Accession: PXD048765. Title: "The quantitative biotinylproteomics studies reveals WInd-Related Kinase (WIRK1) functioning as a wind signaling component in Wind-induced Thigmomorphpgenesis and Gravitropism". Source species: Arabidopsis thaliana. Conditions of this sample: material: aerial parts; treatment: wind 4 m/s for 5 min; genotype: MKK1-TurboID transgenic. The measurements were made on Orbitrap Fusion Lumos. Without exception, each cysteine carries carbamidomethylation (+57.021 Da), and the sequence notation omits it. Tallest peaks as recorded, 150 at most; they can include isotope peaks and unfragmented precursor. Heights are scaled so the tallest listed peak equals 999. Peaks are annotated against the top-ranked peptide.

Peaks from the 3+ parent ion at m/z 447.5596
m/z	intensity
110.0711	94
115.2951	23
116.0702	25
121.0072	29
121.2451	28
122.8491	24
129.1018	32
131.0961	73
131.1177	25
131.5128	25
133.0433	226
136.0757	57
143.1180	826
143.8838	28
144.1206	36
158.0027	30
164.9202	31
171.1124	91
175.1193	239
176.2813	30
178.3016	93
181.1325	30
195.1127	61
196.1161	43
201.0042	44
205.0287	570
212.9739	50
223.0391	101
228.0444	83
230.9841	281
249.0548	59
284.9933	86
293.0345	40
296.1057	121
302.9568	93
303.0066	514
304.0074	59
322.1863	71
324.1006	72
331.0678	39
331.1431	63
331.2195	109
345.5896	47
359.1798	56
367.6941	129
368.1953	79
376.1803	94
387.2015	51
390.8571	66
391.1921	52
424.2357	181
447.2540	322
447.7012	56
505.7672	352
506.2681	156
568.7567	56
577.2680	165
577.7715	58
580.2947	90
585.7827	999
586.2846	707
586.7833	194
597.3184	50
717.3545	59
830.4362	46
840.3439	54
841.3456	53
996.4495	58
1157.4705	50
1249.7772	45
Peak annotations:
175.1193	y1 +R
331.2195	y2 +R
597.3184	y4 +HE
367.6941	y5^2+ +H
424.2357	y6^2+ +I
505.7672	y7^2+ +Y
585.7827	y8^2+ +C
390.8571	y8^3+
171.1124	b2 +GL
331.1431	b3 +C
580.2947	y4-NH3
717.3545	y5-NH3
359.1798	y5-NH3^2+
830.4362	y6-NH3
577.2680	y8-NH3^2+
143.1180	a2
296.1057	internal CY-CO
324.1006	internal CY
110.0711	immonium H
133.0433	immonium C(cam)
136.0757	immonium Y
144.1206	a2 isotope
368.1953	y5^2+ isotope
391.1921	y8^3+ isotope
506.2681	y7^2+ isotope
577.7715	y8-NH3^2+ isotope
586.2846	y8^2+ isotope
586.7833	y8^2+ 2nd isotope
Putative peptide: GLCYIHHERR, 99%
Mods: only the fixed ones | Molecular formula: C57H89N21O15S | Share of listed intensity explained: 60% | Taxon: Arabidopsis thaliana | Neutral mass: 1339.657 Da | Order not shown by the fragments: G1-L2, H7-E8